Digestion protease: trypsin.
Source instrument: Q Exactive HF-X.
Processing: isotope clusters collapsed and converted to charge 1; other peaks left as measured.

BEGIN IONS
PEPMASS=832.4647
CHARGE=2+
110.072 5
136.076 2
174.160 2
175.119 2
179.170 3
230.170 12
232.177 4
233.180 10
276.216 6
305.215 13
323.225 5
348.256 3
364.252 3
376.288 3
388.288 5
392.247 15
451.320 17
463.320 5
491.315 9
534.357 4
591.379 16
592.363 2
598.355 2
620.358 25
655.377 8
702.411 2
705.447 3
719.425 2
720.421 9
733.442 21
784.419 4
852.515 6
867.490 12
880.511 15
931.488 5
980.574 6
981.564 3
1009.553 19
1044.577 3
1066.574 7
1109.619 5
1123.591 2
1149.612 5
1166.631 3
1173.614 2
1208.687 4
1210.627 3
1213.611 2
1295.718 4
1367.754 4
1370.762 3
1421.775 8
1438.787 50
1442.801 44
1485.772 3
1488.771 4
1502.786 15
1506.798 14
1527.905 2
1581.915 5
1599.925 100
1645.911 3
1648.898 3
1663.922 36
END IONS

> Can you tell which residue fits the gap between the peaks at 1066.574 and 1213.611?
That is a gap of 147.037, so it matches methionine (M) with oxidation (residue mass 147.035).

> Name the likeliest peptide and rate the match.
(+304.21)-SVELFEGM(+15.99)K(+304.21) (high)

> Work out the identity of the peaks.
305.215 is intact tag | 364.252 is a1 | 392.247 is b1 | 451.320 is y1 | 463.320 is a2 | 491.315 is b2 | 534.357 is y2-CH4SO | 591.379 is y3-CH4SO | 592.363 is a3 | 598.355 is y2 | 620.358 is b3 | 655.377 is y3 | 705.447 is a4 | 720.421 is y4-CH4SO | 733.442 is b4 | 784.419 is y4 | 852.515 is a5 | 867.490 is y5-CH4SO | 880.511 is b5 | 931.488 is y5 | 980.574 is y6-CH4SO | 981.564 is a6 | 1009.553 is b6 | 1044.577 is y6 | 1066.574 is b7 | 1109.619 is y7-CH4SO | 1149.612 is b8-CH4SO | 1173.614 is y7 | 1208.687 is y8-CH4SO | 1213.611 is b8 | 1663.922 is precursor

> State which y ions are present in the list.
y1, y2, y3, y4, y5, y6 and y7.

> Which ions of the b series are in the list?
b1, b2, b3, b4, b5, b6, b7 and b8.